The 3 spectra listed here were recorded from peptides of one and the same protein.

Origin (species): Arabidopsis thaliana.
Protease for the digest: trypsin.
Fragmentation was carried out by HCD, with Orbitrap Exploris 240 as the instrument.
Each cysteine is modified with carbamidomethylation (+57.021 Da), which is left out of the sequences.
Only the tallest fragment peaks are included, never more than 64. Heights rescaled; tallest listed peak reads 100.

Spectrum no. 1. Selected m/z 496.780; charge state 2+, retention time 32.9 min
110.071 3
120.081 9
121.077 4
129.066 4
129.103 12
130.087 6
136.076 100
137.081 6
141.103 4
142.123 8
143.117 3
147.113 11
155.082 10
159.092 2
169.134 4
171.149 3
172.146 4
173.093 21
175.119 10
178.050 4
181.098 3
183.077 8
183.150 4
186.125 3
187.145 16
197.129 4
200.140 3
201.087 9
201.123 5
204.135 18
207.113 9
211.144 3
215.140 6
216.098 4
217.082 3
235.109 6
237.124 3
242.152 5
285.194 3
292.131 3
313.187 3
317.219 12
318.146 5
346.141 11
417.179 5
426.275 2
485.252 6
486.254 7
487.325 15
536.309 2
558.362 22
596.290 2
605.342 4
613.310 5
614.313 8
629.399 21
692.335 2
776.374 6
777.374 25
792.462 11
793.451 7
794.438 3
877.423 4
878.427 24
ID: EAYAAGLLGK
Probability: 0.99
Next best: none found
Peaks accounted for: 147.11 (y1+), 204.14 (y2+), 317.22 (y3+), 487.33 (y5+), 558.36 (y6+), 629.40 (y7+), 792.46 (y8+), 201.09 (b2+), 129.10 (y1-H2O+), 130.09 (y1-NH3+), 186.13 (y2-H2O+), 183.08 (b2-H2O+), 346.14 (b3-H2O+), 417.18 (b4-H2O+), 173.09 (a2+), 129.07 (internal-AG), 207.11 (internal-AY-CO), 235.11 (internal-AY), 242.15 (internal-AGL), 313.19 (internal-AAGL), 136.08 (immonium Y), 137.08 (immonium Y iso1)

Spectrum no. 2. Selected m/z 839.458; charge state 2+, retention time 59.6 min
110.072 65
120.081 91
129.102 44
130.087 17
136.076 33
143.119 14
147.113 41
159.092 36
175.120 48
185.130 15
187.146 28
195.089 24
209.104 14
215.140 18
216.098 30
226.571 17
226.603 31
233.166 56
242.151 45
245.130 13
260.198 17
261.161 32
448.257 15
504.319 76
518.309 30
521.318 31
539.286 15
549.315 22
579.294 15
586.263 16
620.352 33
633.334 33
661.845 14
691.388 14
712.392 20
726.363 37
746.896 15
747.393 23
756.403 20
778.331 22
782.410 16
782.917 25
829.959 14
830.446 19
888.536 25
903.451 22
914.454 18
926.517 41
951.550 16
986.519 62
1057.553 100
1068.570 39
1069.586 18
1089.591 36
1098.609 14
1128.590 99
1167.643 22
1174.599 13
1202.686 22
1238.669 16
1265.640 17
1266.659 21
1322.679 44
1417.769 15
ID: IFTNLYGLHDPFLK
Probability: 0.98
Next best: none found
Peaks accounted for: 147.11 (y1+), 260.20 (y2+), 504.32 (y4+), 756.40 (y6+), 926.52 (y8+), 1089.59 (y9+), 1417.77 (y12+), 782.92 (y13++), 261.16 (b2+), 1174.60 (b10+), 129.10 (y1-H2O+), 130.09 (y1-NH3+), 579.29 (b10-NH3++), 233.17 (a2+), 830.45 (precursor-H2O++), 110.07 (immonium H), 120.08 (immonium F), 136.08 (immonium Y)
Probable second peptide in the scan: LAGLGHAAFLFMTTAR (2+, m/z 838.95): 175.12 (y1+), 185.13 (b2+), 242.15 (b3+), 448.26 (y4+), 549.32 (b6+), 620.35 (b7+), 691.39 (b8+), 726.36 (y6+), 951.55 (b10+), 986.52 (y8+), 1057.55 (y9+), 1098.61 (b11+), 1128.59 (y10+), 1322.68 (y12+)

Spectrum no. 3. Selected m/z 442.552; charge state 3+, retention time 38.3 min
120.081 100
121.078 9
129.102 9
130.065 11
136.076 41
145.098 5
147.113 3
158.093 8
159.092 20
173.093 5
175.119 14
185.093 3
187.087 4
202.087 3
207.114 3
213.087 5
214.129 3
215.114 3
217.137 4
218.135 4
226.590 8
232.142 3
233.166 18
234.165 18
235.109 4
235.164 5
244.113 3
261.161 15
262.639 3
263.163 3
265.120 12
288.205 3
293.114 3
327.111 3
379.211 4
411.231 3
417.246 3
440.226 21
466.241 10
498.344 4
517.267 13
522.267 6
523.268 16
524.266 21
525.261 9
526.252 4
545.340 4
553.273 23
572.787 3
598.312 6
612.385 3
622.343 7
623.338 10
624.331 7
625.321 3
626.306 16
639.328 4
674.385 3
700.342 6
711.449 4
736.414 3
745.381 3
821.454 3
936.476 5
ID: RGPEWFSSFGR
Probability: 0.99
Next best: none found
Peaks accounted for: 175.12 (y1+), 232.14 (y2+), 379.21 (y3+), 466.24 (y4+), 553.27 (y5+), 700.34 (y6+), 214.13 (b2+), 440.23 (b4+), 626.31 (b5+), 158.09 (y1-NH3+), 215.11 (y2-NH3+), 598.31 (a5+), 120.08 (immonium F), 159.09 (immonium W)

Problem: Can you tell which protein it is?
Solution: NADH dehydrogenase [ubiquinone] flavoprotein 1, mitochondrial (At5g08530, Q9FNN5).

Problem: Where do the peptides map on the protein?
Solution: IFTNLYGLHDPFLK (64-77), EAYAAGLLGK (198-207), RGPEWFSSFGR (280-290).

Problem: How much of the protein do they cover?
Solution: 7% of the sequence (35 out of 486 residues).